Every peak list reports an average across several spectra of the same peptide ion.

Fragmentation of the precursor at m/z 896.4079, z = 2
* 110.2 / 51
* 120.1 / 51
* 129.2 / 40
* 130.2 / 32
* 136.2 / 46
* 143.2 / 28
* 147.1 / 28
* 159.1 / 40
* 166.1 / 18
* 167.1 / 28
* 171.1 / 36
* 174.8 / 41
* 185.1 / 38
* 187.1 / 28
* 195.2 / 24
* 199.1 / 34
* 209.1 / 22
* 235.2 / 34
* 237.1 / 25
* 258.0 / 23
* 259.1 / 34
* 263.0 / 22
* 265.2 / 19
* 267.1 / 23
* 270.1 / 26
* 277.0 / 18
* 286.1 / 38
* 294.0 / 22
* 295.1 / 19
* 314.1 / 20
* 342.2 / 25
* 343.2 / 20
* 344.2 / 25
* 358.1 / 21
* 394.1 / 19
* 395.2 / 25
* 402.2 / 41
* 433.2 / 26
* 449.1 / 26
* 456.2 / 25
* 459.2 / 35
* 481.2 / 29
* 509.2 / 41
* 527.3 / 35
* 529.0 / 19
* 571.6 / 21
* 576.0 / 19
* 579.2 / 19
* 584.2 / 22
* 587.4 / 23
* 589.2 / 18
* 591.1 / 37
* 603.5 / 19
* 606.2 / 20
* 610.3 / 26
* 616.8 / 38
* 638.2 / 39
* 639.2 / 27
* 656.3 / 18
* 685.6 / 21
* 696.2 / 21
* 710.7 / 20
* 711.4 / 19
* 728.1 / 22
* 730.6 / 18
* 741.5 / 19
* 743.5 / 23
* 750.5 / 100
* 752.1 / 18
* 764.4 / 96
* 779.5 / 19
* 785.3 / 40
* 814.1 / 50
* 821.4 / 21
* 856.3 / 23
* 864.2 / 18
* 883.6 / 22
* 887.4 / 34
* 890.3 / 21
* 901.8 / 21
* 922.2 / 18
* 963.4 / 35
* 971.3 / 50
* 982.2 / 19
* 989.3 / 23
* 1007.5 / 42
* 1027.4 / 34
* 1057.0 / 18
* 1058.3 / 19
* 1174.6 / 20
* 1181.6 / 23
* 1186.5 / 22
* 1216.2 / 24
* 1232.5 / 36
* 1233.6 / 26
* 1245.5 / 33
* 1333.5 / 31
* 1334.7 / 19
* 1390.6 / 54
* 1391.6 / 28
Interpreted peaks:
- 166.1: y1
- 265.2: y2
- 402.2: y3
- 459.2: y4
- 606.2: y5
- 821.4: y7
- 1007.5: y9
- 259.1: b4
- 509.2: b6
- 638.2: b7
- 785.3: b8
- 856.3: b9
- 971.3: b10
- 1058.3: b11
- 1186.5: b12
- 1333.5: b13
- 1390.6: b14
- 764.4: b15 2+
- 344.2: a5
- 481.2: a6
- 610.3: a7
- 887.4: precursor-H2O 2+
- 110.2: immonium H
- 120.1: immonium F
- 1334.7: b13 13C
- 1391.6: b14 13C
Candidates:
- SGGGIHEFADSQFGHVF	0.99
Mods: none
Formula: C81H110N22O25
Calculated mass: 1790.8012 Da
Intensity explained: 32%
Residues whose order the peaks leave open: S1-G4, I5-H6

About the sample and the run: Source organism: Zea mays. Method used for fragmentation: HCD. Fragment masses are of low resolution, good to about 0.5 m/z.